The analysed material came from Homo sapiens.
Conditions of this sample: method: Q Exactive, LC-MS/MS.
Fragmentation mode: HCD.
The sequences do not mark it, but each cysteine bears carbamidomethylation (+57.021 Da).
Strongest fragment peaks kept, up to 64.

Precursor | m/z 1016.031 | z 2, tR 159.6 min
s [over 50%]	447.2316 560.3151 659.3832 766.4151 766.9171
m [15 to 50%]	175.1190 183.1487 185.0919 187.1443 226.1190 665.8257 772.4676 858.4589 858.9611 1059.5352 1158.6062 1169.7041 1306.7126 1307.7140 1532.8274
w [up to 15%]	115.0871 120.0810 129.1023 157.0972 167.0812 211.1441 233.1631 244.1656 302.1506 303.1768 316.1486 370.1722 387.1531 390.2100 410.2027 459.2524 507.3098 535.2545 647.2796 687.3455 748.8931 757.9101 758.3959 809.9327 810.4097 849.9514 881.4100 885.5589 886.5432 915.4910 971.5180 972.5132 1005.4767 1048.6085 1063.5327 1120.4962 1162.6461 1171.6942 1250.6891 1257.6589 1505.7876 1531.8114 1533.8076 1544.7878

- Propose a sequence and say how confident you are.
  SDLPSPQGSNYLIVLGSQR
Probability: 99%

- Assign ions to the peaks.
  175.1190: y1; 303.1768: y2; 390.2100: y3; 447.2316: y4; 560.3151: y5; 659.3832: y6; 772.4676: y7; 885.5589: y8; 1048.6085: y9; 1306.7126: y12; 1531.8114: y14; 766.4151: y14^2+; 809.9327: y15^2+; 858.4589: y16^2+; 972.5132: y18^2+; 316.1486: b3; 849.9514: y16-NH3^2+; 157.0972: int(PS-CO); 167.0812: int(PS-H2O); 183.1487: int(LP-CO); 185.0919: int(PS); 211.1441: int(LP); 226.1190: int(PQ); 370.1722: int(SPQG); 410.2027: int(PSPQ); 647.2796: int(PQGSNY); 766.9171: y14^2+ iso1; 858.9611: y16^2+ iso1; 1307.7140: y12 iso1; 1532.8274: y14 iso1

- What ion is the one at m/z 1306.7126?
  m/z 1306.7126 is y12: the last 12 residues (GSNYLIVLGSQR), charge 1+.

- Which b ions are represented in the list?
  b3.

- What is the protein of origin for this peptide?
  Pyridoxal kinase (PDXK, O00764), residues 188 to 206.